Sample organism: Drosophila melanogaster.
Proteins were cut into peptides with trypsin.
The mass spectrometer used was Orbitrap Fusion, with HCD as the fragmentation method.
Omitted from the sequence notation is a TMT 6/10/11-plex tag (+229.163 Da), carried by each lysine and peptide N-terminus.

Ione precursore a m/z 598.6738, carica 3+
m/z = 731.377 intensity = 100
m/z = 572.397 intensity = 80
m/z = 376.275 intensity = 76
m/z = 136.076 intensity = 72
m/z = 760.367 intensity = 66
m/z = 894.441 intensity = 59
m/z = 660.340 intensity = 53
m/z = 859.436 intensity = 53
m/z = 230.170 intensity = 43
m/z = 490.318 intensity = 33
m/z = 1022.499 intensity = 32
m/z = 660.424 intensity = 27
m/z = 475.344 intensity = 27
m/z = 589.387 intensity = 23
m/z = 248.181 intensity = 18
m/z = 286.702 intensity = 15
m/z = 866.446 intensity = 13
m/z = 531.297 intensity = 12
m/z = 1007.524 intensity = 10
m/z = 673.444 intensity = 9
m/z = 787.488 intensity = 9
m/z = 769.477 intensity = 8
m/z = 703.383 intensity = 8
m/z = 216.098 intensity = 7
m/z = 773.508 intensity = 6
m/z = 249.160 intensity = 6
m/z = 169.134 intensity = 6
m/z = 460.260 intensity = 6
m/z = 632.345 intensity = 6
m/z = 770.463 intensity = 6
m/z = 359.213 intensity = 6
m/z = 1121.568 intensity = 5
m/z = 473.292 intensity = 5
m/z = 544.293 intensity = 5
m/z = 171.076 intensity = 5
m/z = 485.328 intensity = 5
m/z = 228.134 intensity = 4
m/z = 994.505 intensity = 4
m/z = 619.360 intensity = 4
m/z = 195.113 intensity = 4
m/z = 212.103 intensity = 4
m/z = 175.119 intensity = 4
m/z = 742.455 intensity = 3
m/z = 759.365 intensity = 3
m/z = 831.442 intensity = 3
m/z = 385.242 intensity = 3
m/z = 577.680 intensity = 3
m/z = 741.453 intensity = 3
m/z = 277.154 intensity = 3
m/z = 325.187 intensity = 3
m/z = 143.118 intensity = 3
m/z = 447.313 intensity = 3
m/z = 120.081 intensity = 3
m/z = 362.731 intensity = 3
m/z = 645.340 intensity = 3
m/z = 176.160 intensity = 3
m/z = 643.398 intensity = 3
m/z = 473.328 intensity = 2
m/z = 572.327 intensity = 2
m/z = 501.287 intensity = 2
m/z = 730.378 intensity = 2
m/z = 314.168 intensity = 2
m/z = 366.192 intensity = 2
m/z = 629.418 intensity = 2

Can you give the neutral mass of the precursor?
1793.000 Da, calculated as (m/z − 1.00728) × 3.

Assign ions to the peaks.
136.076 is immonium Y | 216.098 is int. NT | 228.134 is int. LN | 230.170 is tag ion | 249.160 is int. YL-CO | 277.154 is int. YL | 286.702 is y3++ | 359.213 is b1 | 376.275 is y1 | 385.242 is y5-H2O++ | 460.260 is b2 | 475.344 is y2 | 531.297 is b3 | 572.397 is y3 | 632.345 is a4 | 660.340 is b4 | 673.444 is y4 | 703.383 is a5 | 731.377 is b5 | 769.477 is y5-H2O | 770.463 is y5-NH3 | 787.488 is y5 | 866.446 is a6 | 894.441 is b6 | 1007.524 is b7 | 1121.568 is b8

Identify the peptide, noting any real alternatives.
ETAEAYLNTPVK
Reliability: 99%
Other possibilities: none found

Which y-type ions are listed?
y1, y2, y3, y4 and y5.

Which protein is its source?
Heat shock 70 kDa protein cognate 5 (Hsc70-5, P29845), residues 176 to 187.

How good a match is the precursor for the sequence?
The calculated m/z equals 598.6732; accordingly, the error equals +1.1 ppm.